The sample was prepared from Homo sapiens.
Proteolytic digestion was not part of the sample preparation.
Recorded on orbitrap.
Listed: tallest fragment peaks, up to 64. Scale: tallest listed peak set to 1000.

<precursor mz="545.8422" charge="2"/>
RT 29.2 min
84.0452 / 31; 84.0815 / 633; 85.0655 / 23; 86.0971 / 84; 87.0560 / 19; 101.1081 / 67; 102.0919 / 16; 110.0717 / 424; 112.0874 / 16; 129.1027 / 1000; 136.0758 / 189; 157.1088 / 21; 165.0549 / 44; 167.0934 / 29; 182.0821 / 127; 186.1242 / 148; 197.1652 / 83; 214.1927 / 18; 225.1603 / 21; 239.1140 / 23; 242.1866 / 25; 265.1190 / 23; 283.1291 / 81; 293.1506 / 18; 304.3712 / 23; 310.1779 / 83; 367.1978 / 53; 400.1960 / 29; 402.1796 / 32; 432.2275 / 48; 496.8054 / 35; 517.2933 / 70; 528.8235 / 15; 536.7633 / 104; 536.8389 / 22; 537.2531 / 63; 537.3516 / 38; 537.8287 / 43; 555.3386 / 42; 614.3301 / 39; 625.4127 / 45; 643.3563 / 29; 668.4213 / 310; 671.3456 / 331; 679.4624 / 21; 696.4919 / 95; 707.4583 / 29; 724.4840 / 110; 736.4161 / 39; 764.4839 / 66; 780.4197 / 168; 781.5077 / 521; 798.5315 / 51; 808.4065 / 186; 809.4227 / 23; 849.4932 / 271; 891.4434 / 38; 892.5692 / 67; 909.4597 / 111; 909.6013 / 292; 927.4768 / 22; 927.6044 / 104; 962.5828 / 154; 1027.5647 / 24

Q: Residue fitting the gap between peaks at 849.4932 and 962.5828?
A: The gap comes to 113.0896. The residue that fits is leucine or isoleucine (L/I), residue mass 113.0841.

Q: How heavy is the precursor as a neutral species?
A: Taking the proton mass 1.00728 off the m/z and then multiplying by 2 gives 1089.670 Da.

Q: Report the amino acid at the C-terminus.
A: Tyrosine, written Y.

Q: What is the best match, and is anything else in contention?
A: KIIRNVGKY
Probability correct: 99%

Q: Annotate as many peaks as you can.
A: 182.0821: y1 | 310.1779: y2 | 367.1978: y3 | 736.4161: y6 | 849.4932: y7 | 962.5828: y8 | 242.1866: b2 | 625.4127: b5 | 724.4840: b6 | 781.5077: b7 | 909.6013: b8 | 293.1506: y2-NH3 | 225.1603: b2-NH3 | 707.4583: b6-NH3 | 764.4839: b7-NH3 | 892.5692: b8-NH3 | 101.1081: a1 | 214.1927: a2 | 696.4919: a6 | 536.8389: parent-H2O^2 | 84.0815: imm(K-NH3) | 86.0971: imm(L/I) | 87.0560: imm(N) | 112.0874: imm(R-NH3) | 136.0758: imm(Y)
Likely co-fragmented peptide: RNEITGHTY, 2+, precursor 545.77. Ions: 283.1291: y2 | 400.1960: b3 | 614.3301: b5 | 671.3456: b6 | 808.4065: b7 | 909.4597: b8